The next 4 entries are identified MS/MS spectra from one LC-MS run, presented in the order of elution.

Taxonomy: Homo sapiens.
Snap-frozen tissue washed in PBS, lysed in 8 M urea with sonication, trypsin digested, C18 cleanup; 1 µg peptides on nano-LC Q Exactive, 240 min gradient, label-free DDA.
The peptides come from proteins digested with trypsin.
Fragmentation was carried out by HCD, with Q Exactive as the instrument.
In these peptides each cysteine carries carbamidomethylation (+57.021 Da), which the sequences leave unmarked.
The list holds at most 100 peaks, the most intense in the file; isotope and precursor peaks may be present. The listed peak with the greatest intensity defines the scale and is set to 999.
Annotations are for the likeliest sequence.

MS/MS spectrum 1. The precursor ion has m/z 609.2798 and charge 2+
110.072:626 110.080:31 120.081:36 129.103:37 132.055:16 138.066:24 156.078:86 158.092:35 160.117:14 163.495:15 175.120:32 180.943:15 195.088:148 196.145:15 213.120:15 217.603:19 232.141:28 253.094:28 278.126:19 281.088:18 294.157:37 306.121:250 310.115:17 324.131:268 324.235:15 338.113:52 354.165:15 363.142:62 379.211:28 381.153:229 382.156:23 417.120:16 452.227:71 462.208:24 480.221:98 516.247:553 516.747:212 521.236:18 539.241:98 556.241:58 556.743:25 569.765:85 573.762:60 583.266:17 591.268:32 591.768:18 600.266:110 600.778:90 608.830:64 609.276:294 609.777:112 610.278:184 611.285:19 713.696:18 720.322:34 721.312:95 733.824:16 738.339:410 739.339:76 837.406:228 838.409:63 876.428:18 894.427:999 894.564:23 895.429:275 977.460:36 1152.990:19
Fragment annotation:
y1+ +R: 175.12
y2+ +G: 232.14
y3+ +F: 379.21
y4+ +C: 539.24
y6+ +QA: 738.34
y7+ +V: 837.41
y8+ +G: 894.43
y9++ +H: 516.25
y10++ +D: 573.76
b3+ +ADH: 324.13
b4+ +G: 381.15
b5+ +V: 480.22
y1-NH3+: 158.09
y6-NH3+: 721.31
b3-H2O+: 306.12
b4-H2O+: 363.14
b5-H2O+: 462.21
a5+: 452.23
precursor++: 609.28
internal-HG: 195.09
internal-DH: 253.09
internal-HGV: 294.16
internal-DHG: 310.12
H immonium: 110.07
F immonium: 120.08
b4+ 13C: 382.16
y9++ 13C: 516.75
precursor++ 13C: 609.78
y6+ 13C: 739.34
y7+ 13C: 838.41
y8+ 13C: 895.43
Proposed peptides:
1. ADHGVQACFGR	firm

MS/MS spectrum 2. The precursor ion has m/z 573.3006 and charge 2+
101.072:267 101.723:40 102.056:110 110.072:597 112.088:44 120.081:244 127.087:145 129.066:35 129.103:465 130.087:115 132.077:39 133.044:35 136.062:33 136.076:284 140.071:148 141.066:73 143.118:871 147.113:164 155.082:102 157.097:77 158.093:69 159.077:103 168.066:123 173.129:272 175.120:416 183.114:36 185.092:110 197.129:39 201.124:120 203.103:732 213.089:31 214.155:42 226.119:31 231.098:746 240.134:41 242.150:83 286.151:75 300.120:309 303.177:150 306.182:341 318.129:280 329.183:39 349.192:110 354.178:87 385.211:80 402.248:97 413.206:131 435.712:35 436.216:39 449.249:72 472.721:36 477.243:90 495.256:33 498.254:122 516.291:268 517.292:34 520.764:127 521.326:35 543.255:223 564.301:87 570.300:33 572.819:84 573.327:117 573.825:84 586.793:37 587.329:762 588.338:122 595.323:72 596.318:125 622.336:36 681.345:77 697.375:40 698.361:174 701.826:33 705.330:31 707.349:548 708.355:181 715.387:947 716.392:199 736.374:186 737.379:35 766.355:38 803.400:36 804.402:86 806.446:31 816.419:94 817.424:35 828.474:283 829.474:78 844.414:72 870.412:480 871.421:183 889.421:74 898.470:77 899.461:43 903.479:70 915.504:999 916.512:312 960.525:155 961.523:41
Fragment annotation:
y1+ +R: 175.12
y2+ +Q: 303.18
y3+ +V: 402.25
y4+ +N: 516.29
y5+ +A: 587.33
y6+ +Q: 715.39
y7+ +L: 828.47
y8+ +S: 915.50
b2+ +TE: 231.10
b3+ +S: 318.13
y1-NH3+: 158.09
y2-NH3+: 286.15
y5-NH3+: 570.30
y6-NH3+: 698.36
y8-NH3+: 898.47
y8-H2O++: 449.25
b2-H2O+: 213.09
b3-H2O+: 300.12
b4-H2O+: 413.21
a2+: 203.10
precursor-H2O++: 564.30
internal-SL-CO: 173.13
internal-SL-H2O: 183.11
internal-SL: 201.12
internal-LQ-CO: 214.16
internal-LQ: 242.15
internal-SLQ: 329.18
Q immonium: 101.07
E immonium: 102.06
R-NH3 immonium: 112.09
y4+ 13C: 517.29
y6+ 13C: 716.39
y7+ 13C: 829.47
y8+ 13C: 916.51
Proposed peptides:
1. TESLQANVQR	firm

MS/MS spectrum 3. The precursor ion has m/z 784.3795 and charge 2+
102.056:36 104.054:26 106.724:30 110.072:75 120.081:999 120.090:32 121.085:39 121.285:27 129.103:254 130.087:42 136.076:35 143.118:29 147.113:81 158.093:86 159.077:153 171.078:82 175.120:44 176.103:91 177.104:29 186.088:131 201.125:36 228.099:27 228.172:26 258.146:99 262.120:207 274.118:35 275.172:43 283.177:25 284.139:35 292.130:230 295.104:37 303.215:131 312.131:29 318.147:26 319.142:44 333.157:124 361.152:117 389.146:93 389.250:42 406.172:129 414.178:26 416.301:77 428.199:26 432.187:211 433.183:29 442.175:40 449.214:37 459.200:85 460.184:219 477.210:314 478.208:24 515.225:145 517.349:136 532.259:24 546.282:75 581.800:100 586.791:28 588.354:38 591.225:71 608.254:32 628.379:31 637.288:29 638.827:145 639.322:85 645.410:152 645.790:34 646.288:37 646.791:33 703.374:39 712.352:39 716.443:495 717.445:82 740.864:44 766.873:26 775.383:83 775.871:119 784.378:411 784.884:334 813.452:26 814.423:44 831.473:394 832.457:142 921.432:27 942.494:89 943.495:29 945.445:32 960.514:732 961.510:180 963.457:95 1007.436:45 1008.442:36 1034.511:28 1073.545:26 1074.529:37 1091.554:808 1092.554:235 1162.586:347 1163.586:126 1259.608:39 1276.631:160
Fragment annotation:
y1+ +K: 147.11
y2+ +R: 303.22
y3+ +L: 416.30
y4+ +T: 517.35
y5+ +Q: 645.41
y6+ +A: 716.44
y7+ +D: 831.47
y8+ +E: 960.51
y9+ +M: 1091.55
y9++: 546.28
y10+ +A: 1162.59
y10++: 581.80
y11+ +N: 1276.63
y11++: 638.83
y12++ +F: 712.35
y13++ +G: 740.86
b3+ +SGF: 292.13
b4+ +N: 406.17
b5+ +A: 477.21
b6+ +M: 608.25
y1-H2O+: 129.10
y1-NH3+: 130.09
y5-NH3+: 628.38
y7-H2O+: 813.45
y8-H2O+: 942.49
y9-H2O+: 1073.55
y9-NH3+: 1074.53
y11-NH3+: 1259.61
b3-H2O+: 274.12
b4-NH3+: 389.15
b5-H2O+: 459.20
b5-NH3+: 460.18
b6-NH3+: 591.23
a5+: 449.21
precursor-H2O++: 775.38
precursor-NH3++: 775.87
precursor++: 784.38
internal-NA-CO: 158.09
internal-NA: 186.09
internal-FN: 262.12
internal-GFN: 319.14
internal-FNA: 333.16
E immonium: 102.06
M immonium: 104.05
F immonium: 120.08
F immonium 13C: 121.09
y6+ 13C: 717.45
precursor++ 13C: 784.88
y8-H2O+ 13C: 943.50
y8+ 13C: 961.51
y9+ 13C: 1092.55
y10+ 13C: 1163.59
Proposed peptides:
1. SGFNAMEDAQTLRK	firm

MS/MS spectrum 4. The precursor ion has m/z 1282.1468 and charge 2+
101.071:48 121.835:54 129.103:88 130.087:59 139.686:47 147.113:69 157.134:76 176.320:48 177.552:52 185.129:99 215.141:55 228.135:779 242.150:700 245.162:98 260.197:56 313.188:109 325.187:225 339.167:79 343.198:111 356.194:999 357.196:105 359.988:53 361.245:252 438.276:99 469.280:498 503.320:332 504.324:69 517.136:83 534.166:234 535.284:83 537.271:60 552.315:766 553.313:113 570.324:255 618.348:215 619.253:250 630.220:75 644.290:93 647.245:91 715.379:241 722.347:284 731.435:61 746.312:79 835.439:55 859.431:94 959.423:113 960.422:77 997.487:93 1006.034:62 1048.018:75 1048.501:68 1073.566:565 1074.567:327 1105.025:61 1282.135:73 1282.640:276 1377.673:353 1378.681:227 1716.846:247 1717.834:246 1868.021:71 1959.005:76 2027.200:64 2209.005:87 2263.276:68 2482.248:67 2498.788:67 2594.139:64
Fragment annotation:
y1+ +K: 147.11
y2+ +L: 260.20
y3+ +T: 361.25
y5+ +AA: 503.32
y6+ +D: 618.35
y7+ +I: 731.44
y10+ +PNM: 1073.57
y16+: 1716.85
y18++ +YN: 997.49
y19++ +T: 1048.02
b2+ +(carb)-AI: 228.14
b3+ +Q: 356.19
b4+ +L: 469.28
b5+ +T: 570.32
y1-H2O+: 129.10
y1-NH3+: 130.09
b3-NH3+: 339.17
b5-H2O+: 552.32
b6-H2O+: 715.38
precursor++: 1282.14
internal-LT: 215.14
internal-IQ: 242.15
internal-SKP: 313.19
internal-QLT-H2O: 325.19
internal-QLT: 343.20
internal-PDESSK: 644.29
Q immonium: 101.07
b3+ 13C: 357.20
y5+ 13C: 504.32
y10+ 13C: 1074.57
Proposed peptides:
1. (carb)-AIQLTYNPDESSKPNMIDAATLK	good